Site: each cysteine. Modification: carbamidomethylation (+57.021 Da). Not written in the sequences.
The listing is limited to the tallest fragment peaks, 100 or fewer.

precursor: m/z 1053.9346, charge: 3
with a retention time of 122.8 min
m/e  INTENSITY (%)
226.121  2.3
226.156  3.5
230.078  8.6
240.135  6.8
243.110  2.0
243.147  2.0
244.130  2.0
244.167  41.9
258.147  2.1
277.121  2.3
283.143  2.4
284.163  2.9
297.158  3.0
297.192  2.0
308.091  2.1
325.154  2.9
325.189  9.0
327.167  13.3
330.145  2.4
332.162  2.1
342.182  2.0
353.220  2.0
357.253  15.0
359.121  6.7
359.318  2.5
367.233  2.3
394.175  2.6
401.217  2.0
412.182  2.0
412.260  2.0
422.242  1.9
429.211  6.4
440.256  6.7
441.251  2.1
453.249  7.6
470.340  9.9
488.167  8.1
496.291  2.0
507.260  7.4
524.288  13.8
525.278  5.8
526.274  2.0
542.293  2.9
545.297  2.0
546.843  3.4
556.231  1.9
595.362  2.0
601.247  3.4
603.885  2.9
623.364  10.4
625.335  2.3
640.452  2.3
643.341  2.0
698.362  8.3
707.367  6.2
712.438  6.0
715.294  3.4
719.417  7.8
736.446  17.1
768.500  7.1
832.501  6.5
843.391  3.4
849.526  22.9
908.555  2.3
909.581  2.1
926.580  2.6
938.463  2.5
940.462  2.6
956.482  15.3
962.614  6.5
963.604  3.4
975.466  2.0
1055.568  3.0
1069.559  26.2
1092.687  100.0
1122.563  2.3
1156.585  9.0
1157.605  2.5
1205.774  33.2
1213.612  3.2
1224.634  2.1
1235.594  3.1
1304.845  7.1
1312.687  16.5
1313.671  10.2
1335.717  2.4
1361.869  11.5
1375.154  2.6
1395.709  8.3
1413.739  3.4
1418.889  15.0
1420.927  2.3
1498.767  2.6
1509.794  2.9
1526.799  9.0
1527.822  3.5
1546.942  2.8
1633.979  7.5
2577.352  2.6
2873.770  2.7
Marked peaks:
- int SGV-H2O, 226.121
- y2-H2O+, 226.156
- b2+, 230.078
- int LSG-H2O, 240.135
- int QGG, 243.110
- int NK, 243.147
- int SGV, 244.130
- y2+, 244.167
- int LSG, 258.147
- int LPN, 325.189
- int SQGG, 330.145
- int QGGV, 342.182
- y3+, 357.253
- b3+, 359.121
- int IQAV, 412.260
- int PNIQ, 453.249
- y4+, 470.340
- b4+, 488.167
- int PNIQA, 524.288
- b9-H2O++, 526.274
- y10++, 546.843
- b5+, 601.247
- y6+, 640.452
- b13-H2O++, 698.362
- b13++, 707.367
- b6+, 715.294
- y7+, 768.500
- b7+, 843.391
- b8-H2O+, 938.463
- b8+, 956.482
- b9+, 1069.559
- y10+, 1092.687
- b10+, 1156.585
- y11+, 1205.774
- b11+, 1213.612
- y12+, 1304.845
- b12+, 1312.687
- y13+, 1361.869
- b13-H2O+, 1395.709
- b13+, 1413.739
- y14+, 1418.889
- b14-NH3+, 1509.794
- b14+, 1526.799
- y15+, 1546.942
- y16+, 1633.979
Candidates, best first:
1) NDEELNKLLSGVTISQGGVLPNIQAVLLPK (prob. 99%)
PTMs: none
Theoretical neutral mass: 3158.7551 Da
Mass error: +8.5 ppm
Explained intensity: 67%
Backbone bonds with an ion: 24 of 29
Protein's organism: Ixodes scapularis
Observed mass: 3158.782 Da
Order not fixed by the main ion series: N1-D2, P21-I23, A25-V26, P29-K30

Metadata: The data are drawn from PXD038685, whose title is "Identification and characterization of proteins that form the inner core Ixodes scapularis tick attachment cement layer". The study covers Ixodes scapularis and Oryctolagus cuniculus. The study identifies proteins forming the inner core layer of Ixodes scapularis attachment cement, aiming to find targets whose disruption would prevent tick feeding. Cement was isolated by laser-capture microdissection from cryosections of rabbit skin biopsies at sites where adult female ticks had been attached for 6 h or 24 h, and proteins were identified by LC-MS/MS, with unfed tick mouthparts used for comparison. The enzyme used for digestion was trypsin. Measured on Q Exactive HF.